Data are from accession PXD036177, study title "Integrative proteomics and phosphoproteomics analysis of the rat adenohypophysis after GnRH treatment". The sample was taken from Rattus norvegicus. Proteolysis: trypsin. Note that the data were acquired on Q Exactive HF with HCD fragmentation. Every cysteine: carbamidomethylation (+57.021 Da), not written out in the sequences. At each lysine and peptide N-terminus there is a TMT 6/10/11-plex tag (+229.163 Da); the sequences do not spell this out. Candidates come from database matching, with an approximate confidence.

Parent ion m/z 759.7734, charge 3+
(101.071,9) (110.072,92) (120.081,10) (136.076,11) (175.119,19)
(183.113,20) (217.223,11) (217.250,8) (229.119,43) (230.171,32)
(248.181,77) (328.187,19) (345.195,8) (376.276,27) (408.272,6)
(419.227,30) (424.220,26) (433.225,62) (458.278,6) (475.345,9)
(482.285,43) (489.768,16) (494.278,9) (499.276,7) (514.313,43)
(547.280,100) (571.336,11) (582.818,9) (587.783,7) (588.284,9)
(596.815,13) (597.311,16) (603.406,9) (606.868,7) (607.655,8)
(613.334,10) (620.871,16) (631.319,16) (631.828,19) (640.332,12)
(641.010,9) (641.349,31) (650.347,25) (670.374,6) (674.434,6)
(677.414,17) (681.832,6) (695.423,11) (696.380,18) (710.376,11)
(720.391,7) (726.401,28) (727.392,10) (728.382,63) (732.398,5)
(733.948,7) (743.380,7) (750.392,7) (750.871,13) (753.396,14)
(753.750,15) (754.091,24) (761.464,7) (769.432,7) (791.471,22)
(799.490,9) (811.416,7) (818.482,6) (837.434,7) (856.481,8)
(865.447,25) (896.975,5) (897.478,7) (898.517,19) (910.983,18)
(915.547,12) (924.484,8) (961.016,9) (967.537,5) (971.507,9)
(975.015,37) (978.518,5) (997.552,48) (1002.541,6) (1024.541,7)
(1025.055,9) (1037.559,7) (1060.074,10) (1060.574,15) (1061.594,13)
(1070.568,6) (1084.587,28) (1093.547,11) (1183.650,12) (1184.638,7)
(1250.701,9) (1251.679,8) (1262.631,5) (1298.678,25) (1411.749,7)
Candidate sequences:
* DIKPDNVLLDVN[Deamidated]GHIR, probability 0.99
Mods: deamidation on N12
Monoisotopic mass: 2276.2894 Da
Mass error: +3.9 ppm
Backbone bonds with an ion: 12 of 15
From protein: Serine/threonine-protein kinase MRCK beta (Cdc42bpb, Q7TT49)
Position in protein: 200-215
Observed mass: 2276.298 Da
Matched peaks: H immonium = 110.07, b5^2 = 514.31, y4 = 482.29, whole tag = 230.17, parent-17^3 = 754.09, b10^2 = 791.47, b12^2 = 898.52, int. LDV = 328.19, y1 = 175.12, y6 = 696.38, b8^2 = 677.41, y5 = 597.31, b7^2 = 620.87, b6^2 = 571.34, y11 = 1250.70, y8 = 924.48, b1 = 345.20, b9^2 = 733.95, y9 = 1037.56, y7 = 811.42, b2 = 458.28, b3^2 = 408.27